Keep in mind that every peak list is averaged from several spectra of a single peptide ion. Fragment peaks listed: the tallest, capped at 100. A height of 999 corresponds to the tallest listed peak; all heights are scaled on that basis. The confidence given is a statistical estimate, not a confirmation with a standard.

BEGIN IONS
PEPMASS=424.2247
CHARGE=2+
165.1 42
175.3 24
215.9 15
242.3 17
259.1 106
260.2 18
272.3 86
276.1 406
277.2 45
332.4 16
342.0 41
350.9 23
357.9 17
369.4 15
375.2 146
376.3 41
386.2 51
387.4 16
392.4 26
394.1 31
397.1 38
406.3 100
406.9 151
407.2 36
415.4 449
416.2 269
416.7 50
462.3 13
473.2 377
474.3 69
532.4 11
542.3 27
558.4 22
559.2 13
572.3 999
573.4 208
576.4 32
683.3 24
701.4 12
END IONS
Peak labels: {"272.3": "y2", "386.2": "y3", "473.2": "y4", "572.3": "y5", "350.9": "y6^2", "276.1": "b2", "375.2": "b3", "576.4": "b5", "683.3": "y6-NH3", "259.1": "b2-NH3", "558.4": "b5-H2O", "415.4": "precursor-H2O^2", "376.3": "b3 isotope", "387.4": "y3 isotope", "474.3": "y4 isotope", "573.4": "y5 isotope"}
Likeliest peptide: FQVSNPR
Posterior probability: 99%
Modified residues: none; Calculated monoisotopic mass: 846.4348 Da; Explained intensity: 75%; Species: Escherichia coli; Order not fixed by the main ion series: P6-R7

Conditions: Source species: Escherichia coli. The technique used to fragment the peptides was CID. MS2 resolution: low (0.5 m/z tolerance).